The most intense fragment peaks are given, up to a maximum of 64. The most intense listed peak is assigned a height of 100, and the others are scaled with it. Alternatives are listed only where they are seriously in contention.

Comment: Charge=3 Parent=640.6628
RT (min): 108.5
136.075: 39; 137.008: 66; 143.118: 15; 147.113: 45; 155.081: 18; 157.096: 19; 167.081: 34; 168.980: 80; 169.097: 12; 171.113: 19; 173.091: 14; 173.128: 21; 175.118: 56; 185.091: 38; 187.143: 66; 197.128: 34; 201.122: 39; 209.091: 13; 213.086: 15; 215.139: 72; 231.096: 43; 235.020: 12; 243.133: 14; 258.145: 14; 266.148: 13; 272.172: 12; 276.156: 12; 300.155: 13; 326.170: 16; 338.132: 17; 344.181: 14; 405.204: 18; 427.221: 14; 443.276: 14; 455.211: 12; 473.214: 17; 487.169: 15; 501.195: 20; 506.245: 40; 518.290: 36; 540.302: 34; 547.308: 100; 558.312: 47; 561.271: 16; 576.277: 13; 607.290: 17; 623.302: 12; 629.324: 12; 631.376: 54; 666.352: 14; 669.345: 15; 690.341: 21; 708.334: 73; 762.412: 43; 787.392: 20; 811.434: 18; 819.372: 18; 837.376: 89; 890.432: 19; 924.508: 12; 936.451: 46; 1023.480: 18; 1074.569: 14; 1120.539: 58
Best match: ITLTEIEPSVETTTQ(+0.98)EK
Estimated confidence: 98%
Also possible: none
Modifications: deamidation on Q15 | Elemental formula: C82H138N18O34 | Theoretical neutral mass: 1918.9623 Da | Precursor error: +2.2 ppm | Intensity explained: 41% | Cleavages seen: 12 of 16 | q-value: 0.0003 | Order not shown by the fragments: I1-T2, L3-E5, I6-E7
Assignments:
147.113: y1
187.143: a2
197.128: b2-H2O
215.139: b2
258.145: y2-H2O
276.156: y2
326.170: internal LTE-H2O
344.181: internal LTE
405.204: y3
427.221: internal IEPS
506.245: y4
540.302: b5-H2O
558.312: b5
607.290: y5
690.341: y6-H2O
708.334: y6
819.372: y7-H2O
837.376: y7
936.451: y8
1023.480: y9
1120.539: y10

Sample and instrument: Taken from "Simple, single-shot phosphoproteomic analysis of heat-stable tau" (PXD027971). Organisms in this study: Macaca mulatta and Rattus norvegicus. Conditions of this sample: material: dorsolateral prefrontal cortex; time: 15.5 years of age; age group: young; extract: heat-stable fraction, total lysate (unenriched). Digested with trypsin. The spectra were recorded on Q Exactive.